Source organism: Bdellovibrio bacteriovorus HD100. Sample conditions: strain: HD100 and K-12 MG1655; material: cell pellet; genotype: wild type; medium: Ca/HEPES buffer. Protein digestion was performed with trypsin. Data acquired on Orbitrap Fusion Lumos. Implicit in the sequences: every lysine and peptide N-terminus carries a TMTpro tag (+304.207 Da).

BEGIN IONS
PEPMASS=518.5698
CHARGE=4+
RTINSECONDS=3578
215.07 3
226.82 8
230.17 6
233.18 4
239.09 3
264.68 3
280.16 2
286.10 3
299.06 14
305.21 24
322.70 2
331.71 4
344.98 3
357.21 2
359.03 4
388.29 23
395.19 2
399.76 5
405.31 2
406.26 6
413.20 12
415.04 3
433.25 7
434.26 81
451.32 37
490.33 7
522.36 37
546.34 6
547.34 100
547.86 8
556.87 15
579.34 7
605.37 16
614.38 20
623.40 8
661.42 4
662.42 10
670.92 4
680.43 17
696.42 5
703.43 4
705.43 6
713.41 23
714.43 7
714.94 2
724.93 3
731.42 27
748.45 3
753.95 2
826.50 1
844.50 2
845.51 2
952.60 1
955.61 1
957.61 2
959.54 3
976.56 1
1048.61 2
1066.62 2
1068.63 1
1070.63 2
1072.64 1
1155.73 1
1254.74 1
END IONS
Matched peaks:
305.21 cleaved tag
331.71 y4-H2O²⁺
406.26 a1
413.20 int PSLD
434.26 b1
451.32 y1
490.33 int KG
522.36 y2
547.34 b2
547.86 y5-H2O²⁺
556.87 y5²⁺
605.37 y6-H2O²⁺
614.38 y6²⁺
623.40 y3
661.42 int LDK
662.42 y4-H2O
670.92 y7²⁺
680.43 y4
696.42 b7²⁺
703.43 a4
705.43 y8-H2O²⁺
713.41 b4-H2O
724.93 b8²⁺
731.42 b4
748.45 int SLDK
753.95 y9-H2O²⁺
826.50 b5-H2O
844.50 b5
845.51 int PSLDK
959.54 b6
Top hit: EIPSLDKGTAK, 99%
Modified residues: only the fixed ones
Molecular formula: C74[13C]21H162N16[15N]6O27
Explained intensity: 78%
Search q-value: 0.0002
Taxon: Bdellovibrio bacteriovorus
Precursor neutral mass: 2070.250 Da
Stretches of unproven order: P3-S4